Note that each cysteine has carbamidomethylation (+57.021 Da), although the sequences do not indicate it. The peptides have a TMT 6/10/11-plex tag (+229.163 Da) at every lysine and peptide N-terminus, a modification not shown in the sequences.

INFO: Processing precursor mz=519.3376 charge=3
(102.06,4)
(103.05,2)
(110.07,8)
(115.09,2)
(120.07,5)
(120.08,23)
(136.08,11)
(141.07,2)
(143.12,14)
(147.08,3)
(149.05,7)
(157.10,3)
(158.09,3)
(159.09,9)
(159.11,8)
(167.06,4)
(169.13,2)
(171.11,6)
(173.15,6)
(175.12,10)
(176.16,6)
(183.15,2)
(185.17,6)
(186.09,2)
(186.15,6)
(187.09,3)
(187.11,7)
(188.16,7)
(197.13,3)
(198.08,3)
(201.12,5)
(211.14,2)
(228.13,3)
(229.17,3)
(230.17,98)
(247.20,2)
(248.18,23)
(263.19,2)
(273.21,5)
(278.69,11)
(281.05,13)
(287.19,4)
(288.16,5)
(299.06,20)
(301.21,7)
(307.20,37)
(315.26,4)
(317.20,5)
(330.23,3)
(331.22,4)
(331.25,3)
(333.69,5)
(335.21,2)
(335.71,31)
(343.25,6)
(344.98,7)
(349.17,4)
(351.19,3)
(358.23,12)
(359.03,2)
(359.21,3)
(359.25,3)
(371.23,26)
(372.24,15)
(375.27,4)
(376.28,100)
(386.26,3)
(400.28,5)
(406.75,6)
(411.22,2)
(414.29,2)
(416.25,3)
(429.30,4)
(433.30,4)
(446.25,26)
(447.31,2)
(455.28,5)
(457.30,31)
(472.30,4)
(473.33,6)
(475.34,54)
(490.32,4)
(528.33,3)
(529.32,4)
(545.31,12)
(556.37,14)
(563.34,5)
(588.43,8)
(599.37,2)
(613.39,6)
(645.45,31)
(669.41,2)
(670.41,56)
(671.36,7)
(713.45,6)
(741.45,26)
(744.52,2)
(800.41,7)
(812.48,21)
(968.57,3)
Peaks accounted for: 376.28 -> y1 +K | 475.34 -> y2 +V | 588.43 -> y3 +L | 645.45 -> y4 +G | 744.52 -> y5 +V | 287.19 -> b1 +G | 358.23 -> b2 +A | 457.30 -> b3 +V | 556.37 -> b4 +V | 613.39 -> b5 +G | 670.41 -> b6 +G | 741.45 -> b7 +A | 812.48 -> b8 +A | 968.57 -> b10 +VG | 359.25 -> y1-NH3 | 330.23 -> a2 | 429.30 -> a3 | 713.45 -> a7 | 186.09 -> int. GGA | 228.13 -> int. AVG | 230.17 -> intact tag
Suggested sequence: GAVVGGAAVGLVK
Assignment confidence: very strong
Could also be: none
Molecular formula: C65[13C]8H128N16[15N]2O18
Precursor mass error: +3.0 ppm
Share of listed intensity explained: 47%
Cleavages seen: 12 of 12
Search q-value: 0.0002
Observed mass: 1554.991 Da
Residues whose order the peaks leave open: none

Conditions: Taxonomy: Emiliania huxleyi. Protease for the digest: trypsin. Instrument and fragmentation method: Q Exactive HF, HCD.